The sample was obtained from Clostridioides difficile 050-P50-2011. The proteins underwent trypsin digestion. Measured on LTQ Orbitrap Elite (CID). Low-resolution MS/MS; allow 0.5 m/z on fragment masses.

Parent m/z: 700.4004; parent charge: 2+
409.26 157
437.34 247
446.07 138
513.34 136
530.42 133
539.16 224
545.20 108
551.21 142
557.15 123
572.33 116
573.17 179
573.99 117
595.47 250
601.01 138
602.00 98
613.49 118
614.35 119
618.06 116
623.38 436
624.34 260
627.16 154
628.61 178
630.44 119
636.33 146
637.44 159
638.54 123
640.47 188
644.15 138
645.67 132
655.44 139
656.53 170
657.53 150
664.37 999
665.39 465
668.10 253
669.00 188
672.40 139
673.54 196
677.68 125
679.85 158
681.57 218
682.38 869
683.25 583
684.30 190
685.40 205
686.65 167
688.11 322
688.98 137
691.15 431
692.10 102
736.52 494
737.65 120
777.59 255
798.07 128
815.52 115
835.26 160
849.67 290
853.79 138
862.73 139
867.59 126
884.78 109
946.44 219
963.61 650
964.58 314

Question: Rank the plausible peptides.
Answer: [-17.0265]-QVLINLIQNSFK
Est. probability: 0.98
Alternatives: none

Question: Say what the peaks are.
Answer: 623.38 -> y5, 736.52 -> y6, 849.67 -> y7, 963.61 -> y8, 437.34 -> b4, 664.37 -> b6, 777.59 -> b7, 691.15 -> precursor-H2O(2+), 665.39 -> b6 M+1, 737.65 -> y6 M+1, 964.58 -> y8 M+1